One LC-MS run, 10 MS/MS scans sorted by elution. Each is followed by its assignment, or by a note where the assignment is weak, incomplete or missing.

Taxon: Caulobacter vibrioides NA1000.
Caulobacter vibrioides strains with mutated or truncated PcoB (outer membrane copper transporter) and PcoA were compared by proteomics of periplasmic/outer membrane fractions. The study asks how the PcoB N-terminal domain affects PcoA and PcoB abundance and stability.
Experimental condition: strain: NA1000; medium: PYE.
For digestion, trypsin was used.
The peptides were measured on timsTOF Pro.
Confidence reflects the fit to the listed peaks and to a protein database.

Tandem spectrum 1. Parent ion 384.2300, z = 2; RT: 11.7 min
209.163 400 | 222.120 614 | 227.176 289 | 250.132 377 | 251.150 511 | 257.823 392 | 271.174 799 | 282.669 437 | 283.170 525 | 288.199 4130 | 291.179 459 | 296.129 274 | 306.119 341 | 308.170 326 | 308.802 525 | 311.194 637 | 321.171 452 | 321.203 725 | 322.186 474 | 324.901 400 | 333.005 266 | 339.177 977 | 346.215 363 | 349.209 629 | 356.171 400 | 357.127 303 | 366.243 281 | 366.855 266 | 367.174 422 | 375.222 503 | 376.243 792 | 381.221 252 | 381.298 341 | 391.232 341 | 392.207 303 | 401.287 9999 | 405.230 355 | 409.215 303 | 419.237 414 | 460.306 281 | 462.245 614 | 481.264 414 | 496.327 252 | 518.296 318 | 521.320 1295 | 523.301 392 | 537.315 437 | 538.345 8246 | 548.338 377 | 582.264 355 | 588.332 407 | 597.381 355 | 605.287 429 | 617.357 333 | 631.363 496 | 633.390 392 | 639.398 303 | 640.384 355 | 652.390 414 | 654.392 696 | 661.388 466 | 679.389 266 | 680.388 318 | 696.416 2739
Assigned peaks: [(288.20, "y2"), (401.29, "y3"), (538.35, "y4"), (639.40, "y5"), (696.42, "y6"), (367.17, "b4"), (271.17, "y2-NH3"), (521.32, "y4-NH3"), (311.19, "y5-H2O^2+"), (679.39, "y6-NH3"), (462.25, "b5-H2O"), (339.18, "a4"), (375.22, "parent-H2O^2+"), (227.18, "internal LI"), (251.15, "internal HL")]
Ranked matches:
#1 AGTHLIR (99%)
Share of listed intensity explained: 62%

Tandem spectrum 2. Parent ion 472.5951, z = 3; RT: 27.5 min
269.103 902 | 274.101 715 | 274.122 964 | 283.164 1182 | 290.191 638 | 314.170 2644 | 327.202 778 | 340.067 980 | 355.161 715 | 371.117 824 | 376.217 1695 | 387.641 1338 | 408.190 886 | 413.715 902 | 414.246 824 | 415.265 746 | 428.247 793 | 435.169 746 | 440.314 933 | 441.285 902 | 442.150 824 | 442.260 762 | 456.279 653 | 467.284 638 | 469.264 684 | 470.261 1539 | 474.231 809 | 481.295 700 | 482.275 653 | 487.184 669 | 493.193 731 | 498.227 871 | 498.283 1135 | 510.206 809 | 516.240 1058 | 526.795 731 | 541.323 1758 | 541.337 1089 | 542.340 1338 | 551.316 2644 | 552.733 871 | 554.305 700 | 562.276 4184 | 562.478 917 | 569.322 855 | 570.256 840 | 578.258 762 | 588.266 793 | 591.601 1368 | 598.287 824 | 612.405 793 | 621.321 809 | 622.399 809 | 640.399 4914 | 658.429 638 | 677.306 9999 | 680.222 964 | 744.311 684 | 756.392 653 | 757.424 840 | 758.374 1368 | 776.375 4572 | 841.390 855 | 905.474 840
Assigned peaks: [(376.22, "y4"), (562.28, "y6"), (677.31, "y7"), (776.38, "y8"), (541.34, "b5"), (640.40, "b6"), (612.41, "a6"), (274.10, "internal DAS"), (314.17, "internal LEA"), (442.26, "internal KLEA")]
Ranked matches:
#1 VKLEAVVDDASAAK (90%)
Share of listed intensity explained: 39%

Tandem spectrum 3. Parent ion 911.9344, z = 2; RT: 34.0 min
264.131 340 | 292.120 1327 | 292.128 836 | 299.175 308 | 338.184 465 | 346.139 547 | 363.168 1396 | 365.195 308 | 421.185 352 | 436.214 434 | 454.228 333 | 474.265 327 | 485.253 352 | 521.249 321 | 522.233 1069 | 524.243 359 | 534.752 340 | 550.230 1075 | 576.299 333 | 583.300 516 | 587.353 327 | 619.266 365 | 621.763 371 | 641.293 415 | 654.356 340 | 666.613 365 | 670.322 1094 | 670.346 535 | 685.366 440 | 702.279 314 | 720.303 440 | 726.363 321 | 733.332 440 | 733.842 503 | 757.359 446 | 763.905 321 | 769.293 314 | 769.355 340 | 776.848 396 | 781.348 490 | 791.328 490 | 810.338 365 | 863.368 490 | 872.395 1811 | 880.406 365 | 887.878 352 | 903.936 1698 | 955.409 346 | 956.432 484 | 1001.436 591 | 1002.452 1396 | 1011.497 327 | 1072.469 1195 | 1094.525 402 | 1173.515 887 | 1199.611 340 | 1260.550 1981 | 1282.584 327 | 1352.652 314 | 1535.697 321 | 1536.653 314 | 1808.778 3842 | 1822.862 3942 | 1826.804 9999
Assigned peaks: [(474.27, "y4"), (587.35, "y5"), (641.29, "y12^2+"), (299.18, "b3"), (454.23, "b5-NH3"), (1822.86, "parent")]
Ranked matches:
#1 QAVTAAGM(+15.99)GC(+57.02)MAALEAVR (45%)
#2 QAVTAAGMGC(+57.02)M(+15.99)AALEAVR (10%)
The doubt is over which residue is modified.

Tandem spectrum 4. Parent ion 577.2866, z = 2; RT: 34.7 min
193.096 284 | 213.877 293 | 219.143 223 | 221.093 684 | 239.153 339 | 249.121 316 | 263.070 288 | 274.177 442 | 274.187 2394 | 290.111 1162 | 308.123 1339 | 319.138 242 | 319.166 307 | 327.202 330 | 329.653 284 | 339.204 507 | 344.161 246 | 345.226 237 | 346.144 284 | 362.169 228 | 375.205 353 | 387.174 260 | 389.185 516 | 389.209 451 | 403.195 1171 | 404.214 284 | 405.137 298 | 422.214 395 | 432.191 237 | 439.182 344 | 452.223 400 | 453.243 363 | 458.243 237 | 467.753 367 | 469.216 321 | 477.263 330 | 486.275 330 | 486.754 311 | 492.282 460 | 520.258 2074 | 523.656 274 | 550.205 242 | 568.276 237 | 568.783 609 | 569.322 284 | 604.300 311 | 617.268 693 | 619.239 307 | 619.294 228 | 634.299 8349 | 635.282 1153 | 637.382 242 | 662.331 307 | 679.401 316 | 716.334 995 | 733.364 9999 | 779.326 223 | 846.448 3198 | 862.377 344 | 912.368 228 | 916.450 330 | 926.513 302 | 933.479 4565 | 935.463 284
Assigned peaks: [(274.19, "y2"), (604.30, "y6"), (779.33, "b8"), (862.38, "b9-H2O"), (568.28, "parent-H2O^2+"), (568.78, "parent-NH3^2+")]
Ranked matches:
#1 AM(+15.99)FALGDGTVR (90%)
Share of listed intensity explained: 8%

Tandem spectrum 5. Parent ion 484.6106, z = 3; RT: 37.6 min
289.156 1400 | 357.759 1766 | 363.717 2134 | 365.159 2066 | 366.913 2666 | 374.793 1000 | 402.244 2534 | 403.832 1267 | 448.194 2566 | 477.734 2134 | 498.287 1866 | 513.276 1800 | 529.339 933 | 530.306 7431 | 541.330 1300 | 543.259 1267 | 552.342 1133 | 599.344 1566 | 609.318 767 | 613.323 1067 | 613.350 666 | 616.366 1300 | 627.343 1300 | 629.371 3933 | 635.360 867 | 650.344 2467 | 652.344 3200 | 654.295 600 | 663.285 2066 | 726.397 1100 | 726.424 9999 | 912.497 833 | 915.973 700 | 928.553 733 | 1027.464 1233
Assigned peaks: [(289.16, "y2"), (402.24, "y3"), (530.31, "y5"), (629.37, "y6"), (726.42, "y7"), (363.72, "y7^2+"), (912.50, "y9"), (726.40, "b7"), (513.28, "y5-NH3")]
Ranked matches:
#1 VLLVDGEPVGAINR (90%)
Share of listed intensity explained: 45%

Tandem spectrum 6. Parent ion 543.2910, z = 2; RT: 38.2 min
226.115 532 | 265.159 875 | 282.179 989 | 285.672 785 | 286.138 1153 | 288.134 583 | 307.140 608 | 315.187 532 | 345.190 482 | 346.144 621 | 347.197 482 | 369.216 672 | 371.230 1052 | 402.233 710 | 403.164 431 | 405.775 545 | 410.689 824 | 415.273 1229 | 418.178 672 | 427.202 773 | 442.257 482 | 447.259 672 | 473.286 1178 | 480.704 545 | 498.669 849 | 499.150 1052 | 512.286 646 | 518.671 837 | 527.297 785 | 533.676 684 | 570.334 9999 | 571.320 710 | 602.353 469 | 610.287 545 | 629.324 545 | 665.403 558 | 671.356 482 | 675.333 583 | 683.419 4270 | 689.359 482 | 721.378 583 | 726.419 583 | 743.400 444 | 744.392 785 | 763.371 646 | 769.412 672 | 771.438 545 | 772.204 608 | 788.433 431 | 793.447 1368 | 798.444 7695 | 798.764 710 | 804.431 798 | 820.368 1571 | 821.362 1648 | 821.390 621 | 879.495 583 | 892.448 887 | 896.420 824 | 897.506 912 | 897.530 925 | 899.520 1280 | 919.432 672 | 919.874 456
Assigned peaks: [(473.29, "y4"), (570.33, "y5"), (285.67, "y5^2+"), (683.42, "y6"), (798.44, "y7"), (897.51, "y8"), (288.13, "b3"), (403.16, "b4"), (879.50, "y8-H2O"), (346.14, "internal MVD")]
Ranked matches:
#1 GMVDLPQLGR (99%)
Share of listed intensity explained: 40%

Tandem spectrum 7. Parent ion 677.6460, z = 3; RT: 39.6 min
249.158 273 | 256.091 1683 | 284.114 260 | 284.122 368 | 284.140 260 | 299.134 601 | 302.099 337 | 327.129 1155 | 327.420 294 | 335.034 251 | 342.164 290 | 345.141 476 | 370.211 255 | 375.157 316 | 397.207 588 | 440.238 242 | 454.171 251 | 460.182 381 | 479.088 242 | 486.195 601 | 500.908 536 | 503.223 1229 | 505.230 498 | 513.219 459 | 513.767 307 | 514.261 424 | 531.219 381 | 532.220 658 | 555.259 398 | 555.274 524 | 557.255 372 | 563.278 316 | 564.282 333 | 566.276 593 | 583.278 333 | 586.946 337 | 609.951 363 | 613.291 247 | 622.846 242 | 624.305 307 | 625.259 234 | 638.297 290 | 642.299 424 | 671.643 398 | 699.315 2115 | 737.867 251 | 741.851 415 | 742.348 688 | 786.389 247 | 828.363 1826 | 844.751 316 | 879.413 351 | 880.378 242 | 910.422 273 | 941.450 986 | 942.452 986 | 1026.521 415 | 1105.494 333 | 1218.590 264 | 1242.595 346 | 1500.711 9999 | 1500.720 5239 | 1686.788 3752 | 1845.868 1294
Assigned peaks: [(440.24, "y3"), (555.26, "y4"), (642.30, "y5"), (828.36, "y7"), (941.45, "y8"), (1500.71, "y13"), (1686.79, "y14"), (879.41, "y15^2+"), (345.14, "b4"), (531.22, "b5"), (699.32, "b7"), (625.26, "y5-NH3"), (741.85, "y13-H2O^2+"), (742.35, "y13-NH3^2+"), (256.09, "b3-H2O"), (327.13, "b4-H2O"), (513.22, "b5-H2O"), (503.22, "a5"), (671.64, "parent-H2O^3+"), (284.14, "internal WP"), (397.21, "internal PADL"), (460.18, "internal DSAW"), (942.45, "y8 isotope")]
Ranked matches:
#1 ADSAWPADLYLEGSDQHR (99%)
Share of listed intensity explained: 59%

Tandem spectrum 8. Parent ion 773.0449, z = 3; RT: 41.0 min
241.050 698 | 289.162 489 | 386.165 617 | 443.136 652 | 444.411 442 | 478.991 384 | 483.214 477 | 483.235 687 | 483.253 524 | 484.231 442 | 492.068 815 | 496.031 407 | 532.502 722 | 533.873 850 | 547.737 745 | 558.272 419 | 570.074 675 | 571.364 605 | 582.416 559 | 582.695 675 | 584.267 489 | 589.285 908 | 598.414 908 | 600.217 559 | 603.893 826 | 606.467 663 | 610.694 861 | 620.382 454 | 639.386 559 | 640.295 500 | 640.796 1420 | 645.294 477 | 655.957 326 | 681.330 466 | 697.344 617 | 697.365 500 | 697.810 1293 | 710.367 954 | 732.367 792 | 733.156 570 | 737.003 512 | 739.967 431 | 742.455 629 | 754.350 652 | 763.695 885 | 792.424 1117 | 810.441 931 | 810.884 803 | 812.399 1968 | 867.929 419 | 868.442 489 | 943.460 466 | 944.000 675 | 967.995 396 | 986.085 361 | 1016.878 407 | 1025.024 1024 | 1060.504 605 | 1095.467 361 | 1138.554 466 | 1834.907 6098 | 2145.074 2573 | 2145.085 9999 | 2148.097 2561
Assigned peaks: [(289.16, "y2"), (547.74, "y10^2+"), (640.30, "y12^2+"), (697.81, "y13^2+"), (754.35, "y14^2+"), (1834.91, "y17"), (2145.07, "y20"), (483.21, "b5"), (584.27, "b6"), (697.34, "b7"), (810.44, "b8"), (792.42, "b8-H2O")]
Ranked matches:
#1 GDPNVTILIDGKPSGMFNGDNR (90%)
Share of listed intensity explained: 26%

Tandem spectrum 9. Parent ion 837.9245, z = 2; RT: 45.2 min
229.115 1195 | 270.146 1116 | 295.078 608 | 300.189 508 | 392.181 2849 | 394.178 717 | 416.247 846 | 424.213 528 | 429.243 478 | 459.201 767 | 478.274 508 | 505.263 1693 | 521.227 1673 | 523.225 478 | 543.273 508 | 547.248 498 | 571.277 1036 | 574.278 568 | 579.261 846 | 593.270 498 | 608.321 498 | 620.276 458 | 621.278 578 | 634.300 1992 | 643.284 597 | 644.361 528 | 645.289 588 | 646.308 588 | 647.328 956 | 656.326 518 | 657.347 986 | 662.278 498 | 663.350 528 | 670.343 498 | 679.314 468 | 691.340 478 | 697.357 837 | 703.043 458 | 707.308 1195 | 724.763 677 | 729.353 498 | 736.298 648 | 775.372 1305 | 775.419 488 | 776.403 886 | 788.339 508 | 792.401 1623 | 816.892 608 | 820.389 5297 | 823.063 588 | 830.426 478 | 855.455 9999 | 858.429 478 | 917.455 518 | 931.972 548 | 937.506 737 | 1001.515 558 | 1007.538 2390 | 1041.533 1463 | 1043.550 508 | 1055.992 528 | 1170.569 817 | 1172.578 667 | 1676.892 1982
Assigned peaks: [(416.25, "y4"), (644.36, "y6"), (855.46, "y9"), (1041.53, "y10"), (1170.57, "y11"), (229.12, "b2"), (392.18, "b3"), (505.26, "b4"), (634.30, "b5"), (820.39, "b6"), (917.46, "b7"), (270.15, "internal PAT")]
Ranked matches:
#1 IDYIEWPGGDLPATK (99%)
Share of listed intensity explained: 43%

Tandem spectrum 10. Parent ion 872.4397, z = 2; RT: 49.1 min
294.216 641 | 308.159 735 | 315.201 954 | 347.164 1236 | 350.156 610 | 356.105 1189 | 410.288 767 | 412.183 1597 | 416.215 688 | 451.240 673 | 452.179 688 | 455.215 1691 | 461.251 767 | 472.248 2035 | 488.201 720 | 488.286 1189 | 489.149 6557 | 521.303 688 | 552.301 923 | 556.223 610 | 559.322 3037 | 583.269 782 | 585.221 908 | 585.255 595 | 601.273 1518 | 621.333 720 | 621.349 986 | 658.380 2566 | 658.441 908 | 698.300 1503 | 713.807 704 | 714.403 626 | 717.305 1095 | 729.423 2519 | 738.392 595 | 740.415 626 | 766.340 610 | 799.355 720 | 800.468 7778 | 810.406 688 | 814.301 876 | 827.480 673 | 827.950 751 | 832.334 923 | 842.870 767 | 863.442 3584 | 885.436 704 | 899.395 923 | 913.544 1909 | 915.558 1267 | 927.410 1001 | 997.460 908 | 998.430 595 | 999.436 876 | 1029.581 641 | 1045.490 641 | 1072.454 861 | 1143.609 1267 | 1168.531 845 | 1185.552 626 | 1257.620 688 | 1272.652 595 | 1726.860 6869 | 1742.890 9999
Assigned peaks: [(488.29, "y4"), (559.32, "y5"), (658.38, "y6"), (729.42, "y7"), (800.47, "y8"), (913.54, "y9"), (1143.61, "y11"), (1272.65, "y12"), (472.25, "b4"), (601.27, "b5"), (1185.55, "b11"), (455.22, "b4-NH3"), (583.27, "b5-H2O"), (698.30, "b6-H2O"), (814.30, "b7-NH3"), (927.41, "b8-NH3"), (997.46, "b9-H2O"), (998.43, "b9-NH3"), (1168.53, "b11-NH3"), (315.20, "a3"), (863.44, "parent-H2O^2+"), (489.15, "internal EEDD")]
Ranked matches:
#1 QTIEEDDIAAVAEALR (99%)
Share of listed intensity explained: 48%